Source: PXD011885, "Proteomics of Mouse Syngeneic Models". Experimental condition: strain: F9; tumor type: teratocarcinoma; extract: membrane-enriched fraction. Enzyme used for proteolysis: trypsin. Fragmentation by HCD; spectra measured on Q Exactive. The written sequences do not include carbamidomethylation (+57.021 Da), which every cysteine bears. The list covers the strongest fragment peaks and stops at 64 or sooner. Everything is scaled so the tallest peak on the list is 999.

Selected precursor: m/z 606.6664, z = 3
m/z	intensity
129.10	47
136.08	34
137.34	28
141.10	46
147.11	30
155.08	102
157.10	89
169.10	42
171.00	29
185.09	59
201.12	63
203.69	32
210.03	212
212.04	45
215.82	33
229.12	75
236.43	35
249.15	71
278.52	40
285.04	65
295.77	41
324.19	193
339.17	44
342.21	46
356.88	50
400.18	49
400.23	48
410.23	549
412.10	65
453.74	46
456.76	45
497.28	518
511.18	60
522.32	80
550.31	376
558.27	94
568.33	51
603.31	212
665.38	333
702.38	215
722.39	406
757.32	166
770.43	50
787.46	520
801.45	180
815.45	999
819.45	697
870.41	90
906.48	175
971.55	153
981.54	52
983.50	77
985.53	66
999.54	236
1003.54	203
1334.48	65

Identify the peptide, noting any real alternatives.
#1 RPGPAAPPAPSPGPAPGAPR	0.99

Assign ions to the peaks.
400.23 (y4), 497.28 (y5), 249.15 (y5^2), 568.33 (y6), 665.38 (y7), 722.39 (y8), 819.45 (y9), 410.23 (y9^2), 906.48 (y10), 453.74 (y10^2), 1003.54 (y11), 550.31 (b6), 324.19 (b7^2), 815.45 (b9), 456.76 (b10^2), 999.54 (b11), 985.53 (y11-18), 981.54 (b11-18), 522.32 (a6), 787.46 (a9), 971.55 (a11), 141.10 (int. PA-28), 155.08 (int. PG), 157.10 (int. PS-28), 169.10 (int. PA), 185.09 (int. PS), 339.17 (int. PSPG)

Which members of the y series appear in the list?
y4, y5, y6, y7, y8, y9, y10 and y11.